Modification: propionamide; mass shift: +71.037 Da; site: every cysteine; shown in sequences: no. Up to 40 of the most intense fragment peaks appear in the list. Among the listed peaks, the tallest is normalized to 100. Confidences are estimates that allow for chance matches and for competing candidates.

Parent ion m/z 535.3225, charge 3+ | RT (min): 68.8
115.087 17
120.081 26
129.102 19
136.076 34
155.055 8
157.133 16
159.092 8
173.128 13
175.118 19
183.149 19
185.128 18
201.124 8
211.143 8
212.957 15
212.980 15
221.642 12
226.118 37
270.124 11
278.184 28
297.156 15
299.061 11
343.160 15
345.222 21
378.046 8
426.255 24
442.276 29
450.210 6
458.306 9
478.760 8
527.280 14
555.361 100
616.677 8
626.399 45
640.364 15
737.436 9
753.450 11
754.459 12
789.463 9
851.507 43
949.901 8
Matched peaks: 175.118 is y1 | 345.222 is y3 | 458.306 is y4 | 555.361 is y5 | 278.184 is y5++ | 626.399 is y6 | 754.459 is y7 | 851.507 is y8 | 426.255 is y8++ | 185.128 is b2 | 527.280 is b5 | 640.364 is b6 | 753.450 is b7 | 737.436 is y7-NH3 | 157.133 is a2 | 183.149 is internal-LP-CO | 211.143 is internal-LP | 226.118 is internal-PQ | 297.156 is internal-PQA | 343.160 is internal-AQE[Methyl]
Putative IDs:
- ALAQE[Methyl]ILPQAPIAVR - 0.85
- something else - 0.15
PTMs: methylation on E5; Molecular formula: C73H126N20O20; Calculated monoisotopic mass: 1602.9457 Da; Cleavages seen: 10 of 14; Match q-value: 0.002; Species: Bos taurus; Neutral mass: 1602.946 Da; Residues the ladder does not order: A1-L2, A3-E5, A13-V14

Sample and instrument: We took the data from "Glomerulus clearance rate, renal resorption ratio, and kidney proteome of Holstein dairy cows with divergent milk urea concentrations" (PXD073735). The sample was taken from Bos taurus. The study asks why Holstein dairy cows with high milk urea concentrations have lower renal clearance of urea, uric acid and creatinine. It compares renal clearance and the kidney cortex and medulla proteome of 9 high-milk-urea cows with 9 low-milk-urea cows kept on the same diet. Conditions of this sample: strain: German Holstein; material: kidney cortex and medulla; medium: total mixed ration, 15% crude protein. Digestion of the proteins employed trypsin. The peptides were measured on Q Exactive HF.